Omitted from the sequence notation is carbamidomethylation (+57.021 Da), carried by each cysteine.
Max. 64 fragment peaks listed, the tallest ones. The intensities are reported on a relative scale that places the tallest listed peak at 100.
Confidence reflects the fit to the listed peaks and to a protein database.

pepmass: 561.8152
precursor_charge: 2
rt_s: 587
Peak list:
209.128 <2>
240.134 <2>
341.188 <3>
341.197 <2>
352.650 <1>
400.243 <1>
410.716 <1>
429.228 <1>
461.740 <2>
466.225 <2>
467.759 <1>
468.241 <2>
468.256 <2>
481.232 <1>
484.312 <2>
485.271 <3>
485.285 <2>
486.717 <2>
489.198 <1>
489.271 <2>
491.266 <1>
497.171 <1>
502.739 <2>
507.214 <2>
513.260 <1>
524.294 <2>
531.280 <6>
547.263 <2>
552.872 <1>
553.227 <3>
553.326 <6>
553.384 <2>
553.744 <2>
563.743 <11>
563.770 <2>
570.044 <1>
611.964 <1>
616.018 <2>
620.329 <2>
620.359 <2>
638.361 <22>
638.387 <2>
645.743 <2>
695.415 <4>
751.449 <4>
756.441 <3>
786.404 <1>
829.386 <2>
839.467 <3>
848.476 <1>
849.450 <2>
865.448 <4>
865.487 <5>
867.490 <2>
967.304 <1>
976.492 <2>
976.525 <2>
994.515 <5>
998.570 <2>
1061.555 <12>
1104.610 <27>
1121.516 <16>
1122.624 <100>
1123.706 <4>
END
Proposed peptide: KENLPISGHK - 0.99
Formula: C49H83N15O15 | Calculated monoisotopic mass: 1121.6193 Da | Mass error: -3.1 ppm | Intensity explained: 50% | Backbone bonds with an ion: 8 of 9 | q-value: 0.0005
Fragment annotation: 240.13 [b2-H2O] | 341.20 [y3] | 468.24 [b4-NH3] | 485.27 [b4] | 620.36 [y6-H2O] | 638.36 [y6] | 695.42 [b6] | 751.45 [y7] | 839.47 [b8] | 848.48 [y8-NH3] | 865.49 [y8] | 976.53 [b9] | 994.52 [y9] | 1122.62 [precursor]

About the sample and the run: Cleaved with trypsin. Mass spectrometer autoflex, fragmentation CID.